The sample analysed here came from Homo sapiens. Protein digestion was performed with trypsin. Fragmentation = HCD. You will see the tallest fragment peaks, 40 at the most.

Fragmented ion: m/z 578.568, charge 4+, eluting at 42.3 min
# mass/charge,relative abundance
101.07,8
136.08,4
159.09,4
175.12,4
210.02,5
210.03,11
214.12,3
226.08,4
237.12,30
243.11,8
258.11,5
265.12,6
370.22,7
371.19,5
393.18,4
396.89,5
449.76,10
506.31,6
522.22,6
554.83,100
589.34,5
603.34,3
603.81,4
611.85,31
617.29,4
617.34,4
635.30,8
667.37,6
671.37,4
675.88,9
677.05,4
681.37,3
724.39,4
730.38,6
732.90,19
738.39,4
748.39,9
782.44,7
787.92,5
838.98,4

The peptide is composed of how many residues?
Peptide length = 20 residues.

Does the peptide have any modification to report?
No.

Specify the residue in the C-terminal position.
That is arginine (R).

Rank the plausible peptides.
- TYQELLVNQNPIAQPLASRR 99%

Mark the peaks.
- y1, 175.12
- y8++, 449.76
- y9++, 506.31
- y10++, 554.83
- y10+++, 370.22
- y11++, 611.85
- y12++, 675.88
- y13++, 732.90
- y14++, 782.44
- y15++, 838.98
- b2, 265.12
- b3, 393.18
- b4, 522.22
- b5, 635.30
- b6, 748.39
- y11-NH3++, 603.34
- y12-NH3++, 667.37
- y13-NH3++, 724.39
- b5-H2O, 617.29
- b6-H2O, 730.38
- a2, 237.12
- int. VN, 214.12
- int. NQ, 243.11
- int. QE, 258.11
- int. QEL, 371.19
- imm Q, 101.07
- imm Y, 136.08